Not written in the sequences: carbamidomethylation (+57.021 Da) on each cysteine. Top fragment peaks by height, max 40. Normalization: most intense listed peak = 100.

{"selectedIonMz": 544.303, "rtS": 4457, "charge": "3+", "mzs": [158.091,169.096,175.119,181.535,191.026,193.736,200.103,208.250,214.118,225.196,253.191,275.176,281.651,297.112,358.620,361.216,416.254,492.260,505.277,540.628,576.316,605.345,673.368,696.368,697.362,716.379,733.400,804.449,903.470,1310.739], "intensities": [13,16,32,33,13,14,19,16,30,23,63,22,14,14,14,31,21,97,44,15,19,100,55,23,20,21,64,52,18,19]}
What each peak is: 158.091 is y(1)-NH3, 175.119 is y(1), 200.103 is internal AQ, 214.118 is b(2), 361.216 is y(3), 492.260 is y(4), 605.345 is y(5), 696.368 is b(7)-H2O, 716.379 is y(6)-NH3, 733.400 is y(6), 804.449 is y(7)
Best candidate: VNINTATLAQLMSVR
P(correct): 99%
Modifications: none
Chemical formula: C69H123N21O22S
Monoisotopic mass: 1629.8872 Da
Explained intensity: 52%
Source protein: Endonuclease/exonuclease/phosphatase family domain-containing protein 1 (Eepd1, Q3TGW2)
Residues: 137-151
Protein's organism: Mus musculus
Precursor neutral mass: 1629.887 Da
Order taken from the database: V1-N2, I3-L8, S13-V14

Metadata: The sample under study is from Mus musculus. Experimental condition: material: liver extracellular matrix scaffold; genotype: wild type (Mfap2+/+ littermate); treatment: carbon tetrachloride (CCl4) injection; time: 8 weeks of CCl4; extract: decellularized insoluble matrix, in-solution digest. Peptides were generated by digestion with trypsin. MS2 spectra: HCD, acquired on LTQ Orbitrap Elite.